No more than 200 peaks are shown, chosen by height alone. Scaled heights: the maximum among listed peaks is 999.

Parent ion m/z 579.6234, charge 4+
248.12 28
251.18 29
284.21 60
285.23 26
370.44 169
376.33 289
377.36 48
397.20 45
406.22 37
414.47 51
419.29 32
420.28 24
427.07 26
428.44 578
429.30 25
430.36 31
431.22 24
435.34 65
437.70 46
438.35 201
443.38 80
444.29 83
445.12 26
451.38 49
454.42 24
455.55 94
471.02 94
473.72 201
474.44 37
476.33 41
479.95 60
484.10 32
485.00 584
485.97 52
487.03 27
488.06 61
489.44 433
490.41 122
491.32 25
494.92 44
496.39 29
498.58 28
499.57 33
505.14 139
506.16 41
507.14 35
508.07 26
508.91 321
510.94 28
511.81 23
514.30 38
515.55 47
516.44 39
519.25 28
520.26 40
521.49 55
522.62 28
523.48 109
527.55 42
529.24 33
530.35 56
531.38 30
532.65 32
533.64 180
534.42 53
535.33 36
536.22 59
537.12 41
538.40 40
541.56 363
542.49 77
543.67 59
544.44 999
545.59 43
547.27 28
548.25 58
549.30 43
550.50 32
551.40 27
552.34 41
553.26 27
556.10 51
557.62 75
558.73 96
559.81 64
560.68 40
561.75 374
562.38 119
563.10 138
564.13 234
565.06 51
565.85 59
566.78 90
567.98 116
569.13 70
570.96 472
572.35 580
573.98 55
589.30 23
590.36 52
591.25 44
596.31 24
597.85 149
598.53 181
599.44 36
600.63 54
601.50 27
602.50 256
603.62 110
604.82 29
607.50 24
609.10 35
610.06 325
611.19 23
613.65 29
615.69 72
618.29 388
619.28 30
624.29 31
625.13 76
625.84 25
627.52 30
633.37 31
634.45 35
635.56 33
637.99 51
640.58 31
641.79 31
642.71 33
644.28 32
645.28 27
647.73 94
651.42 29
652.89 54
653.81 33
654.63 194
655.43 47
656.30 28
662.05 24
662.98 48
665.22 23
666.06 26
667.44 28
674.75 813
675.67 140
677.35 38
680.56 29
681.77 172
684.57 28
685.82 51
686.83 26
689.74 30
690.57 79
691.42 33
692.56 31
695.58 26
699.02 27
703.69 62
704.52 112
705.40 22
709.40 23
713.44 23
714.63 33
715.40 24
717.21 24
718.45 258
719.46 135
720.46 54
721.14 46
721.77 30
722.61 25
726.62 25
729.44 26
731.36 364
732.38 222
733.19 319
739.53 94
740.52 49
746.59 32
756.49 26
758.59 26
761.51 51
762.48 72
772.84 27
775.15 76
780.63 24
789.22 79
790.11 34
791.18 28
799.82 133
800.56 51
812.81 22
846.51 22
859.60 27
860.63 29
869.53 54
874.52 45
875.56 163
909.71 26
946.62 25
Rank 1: (tmt)-AAAFQHLLLLVGIHLLK(tmt)
Est. probability: 99%
Other contenders: none in contention
PTMs: a TMT 6/10/11-plex tag on the N-terminus and a TMT 6/10/11-plex tag on K17
Molecular formula: C106[13C]8H189N25[15N]2O23
Explained intensity: 42%
Backbone bonds with an ion: 12 of 16
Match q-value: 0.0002
From protein: Myb-binding protein 1A (MYBBP1A, Q9BQG0)
Organism: Homo sapiens
Order not shown by the fragments: A1-A3, F4-Q5, G12-I13
Explained peaks:
- y4++, 370.44
- y1, 376.33
- y1 isotope, 377.36
- b6++, 428.44
- b3, 443.38
- y6++, 455.55
- b7++, 485.00
- y2, 489.44
- y2 isotope, 490.41
- y7++, 505.14
- y12+++, 533.64
- b8++, 541.56
- y8++, 561.75
- a4, 562.38
- b14+++ or b4-H2O, 572.35
- b9++, 597.85
- y3, 602.50
- y3 isotope, 603.62
- b15+++, 610.06
- y9++, 618.29
- b16+++, 647.73
- b10++, 654.63
- y10++, 674.75
- b5, 718.45
- b5 isotope, 719.46
- y11++, 731.36
- y4, 739.53
- y4 isotope, 740.52
- y12++, 799.82

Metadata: Sample: Homo sapiens. Digestion was done with trypsin. Spectra were recorded on Orbitrap Fusion Lumos using CID fragmentation. Expect fragment mass errors of up to 0.5 m/z.